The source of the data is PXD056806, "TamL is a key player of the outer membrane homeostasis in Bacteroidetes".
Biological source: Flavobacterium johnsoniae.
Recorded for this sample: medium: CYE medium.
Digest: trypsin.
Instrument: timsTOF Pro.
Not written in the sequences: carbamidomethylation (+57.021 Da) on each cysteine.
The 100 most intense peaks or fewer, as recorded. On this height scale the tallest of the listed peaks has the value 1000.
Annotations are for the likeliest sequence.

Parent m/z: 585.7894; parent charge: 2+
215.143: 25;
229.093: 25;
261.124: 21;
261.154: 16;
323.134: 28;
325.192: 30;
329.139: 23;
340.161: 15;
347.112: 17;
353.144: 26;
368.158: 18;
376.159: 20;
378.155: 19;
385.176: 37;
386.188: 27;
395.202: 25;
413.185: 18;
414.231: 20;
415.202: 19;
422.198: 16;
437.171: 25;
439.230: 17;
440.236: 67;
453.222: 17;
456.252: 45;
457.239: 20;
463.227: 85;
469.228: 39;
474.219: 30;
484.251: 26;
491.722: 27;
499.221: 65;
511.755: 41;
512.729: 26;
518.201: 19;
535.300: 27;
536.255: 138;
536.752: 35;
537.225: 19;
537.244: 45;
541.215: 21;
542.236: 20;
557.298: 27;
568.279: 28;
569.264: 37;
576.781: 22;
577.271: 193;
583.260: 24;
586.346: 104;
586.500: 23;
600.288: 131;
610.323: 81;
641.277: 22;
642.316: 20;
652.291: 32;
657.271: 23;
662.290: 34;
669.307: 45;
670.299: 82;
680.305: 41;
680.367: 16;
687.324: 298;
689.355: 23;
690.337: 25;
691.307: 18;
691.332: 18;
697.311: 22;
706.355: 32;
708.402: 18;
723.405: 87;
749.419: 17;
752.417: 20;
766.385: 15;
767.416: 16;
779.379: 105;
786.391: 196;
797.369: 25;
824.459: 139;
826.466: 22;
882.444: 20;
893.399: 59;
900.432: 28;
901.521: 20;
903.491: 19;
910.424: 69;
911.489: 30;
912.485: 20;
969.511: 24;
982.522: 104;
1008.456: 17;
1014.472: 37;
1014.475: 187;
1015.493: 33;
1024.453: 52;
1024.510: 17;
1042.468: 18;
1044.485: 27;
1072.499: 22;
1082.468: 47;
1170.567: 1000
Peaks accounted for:
- y2, 261.154
- y4, 463.227
- y5, 600.288
- y6, 687.324
- y7, 786.391
- y8, 900.432
- y9, 1014.475
- y10 2+, 536.255
- b4, 385.176
- b5, 484.251
- b8, 779.379
- b9, 910.424
- b10, 1024.453
- b10 2+, 512.729
- y5-NH3, 583.260
- y6-H2O, 669.307
- y6-NH3, 670.299
- y9-NH3 2+, 499.221
- b4-NH3, 368.158
- b7-H2O, 690.337
- b7-NH3, 691.307
- b9-NH3, 893.399
- a5, 456.252
- precursor-H2O 2+, 576.781
- precursor-NH3 2+, 577.271
- precursor, 1170.567
- internal-VSHA, 395.202
- y10 2+ 13C, 536.752
Proposed peptide: VGNNVSHAMNK [almost certain]
Mods: none; Chemical formula: C47H79N17O16S; Theoretical neutral mass: 1169.5611 Da; Precursor error: +2.7 ppm; Measured neutral mass: 1169.564 Da